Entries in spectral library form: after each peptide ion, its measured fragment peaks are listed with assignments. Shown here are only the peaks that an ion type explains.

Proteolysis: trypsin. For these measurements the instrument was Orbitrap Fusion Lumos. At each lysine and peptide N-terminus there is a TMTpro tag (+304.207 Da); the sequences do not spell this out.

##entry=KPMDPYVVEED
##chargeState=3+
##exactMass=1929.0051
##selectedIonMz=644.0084
136.076 / 44 <Imm-Y>
213.087 / 30 <int. DP>
229.118 / 53 <int. VE>
231.097 / 35 <int. EE-CO>
241.082 / 49 <int. EE-H2O>
245.077 / 142 <y2-H2O+>
259.092 / 30 <int. EE>
261.123 / 26 <int. PY>
263.087 / 25 <y2+>
305.215 / 21 <cleaved tag>
344.127 / 23 <int. PMD>
369.262 / 129 <b1++>
374.120 / 16 <y3-H2O+>
483.310 / 37 <b3++>
540.822 / 999 <b4++>
589.348 / 231 <b5++>
670.880 / 776 <b6++>
720.414 / 313 <b7++>
737.517 / 59 <b1+>
769.949 / 35 <b8++>
1080.638 / 21 <b4+>
Posterior probability: 99%

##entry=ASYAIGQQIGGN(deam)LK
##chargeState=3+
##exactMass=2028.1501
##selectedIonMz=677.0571
299.171 / 65 <int. IGQ>
305.213 / 187 <cleaved tag>
314.147 / 43 <int. GQQ>
451.319 / 611 <y1+>
463.283 / 55 <b2+>
564.405 / 272 <y2+>
626.345 / 270 <b3+>
669.392 / 69 <a4+>
679.430 / 145 <y3+>
697.383 / 999 <b4+>
736.452 / 142 <y4+>
793.473 / 407 <y5+>
810.466 / 427 <b5+>
867.490 / 153 <b6+>
906.556 / 120 <y6+>
995.549 / 104 <b7+>
1123.601 / 69 <b8+>
Posterior probability: 99%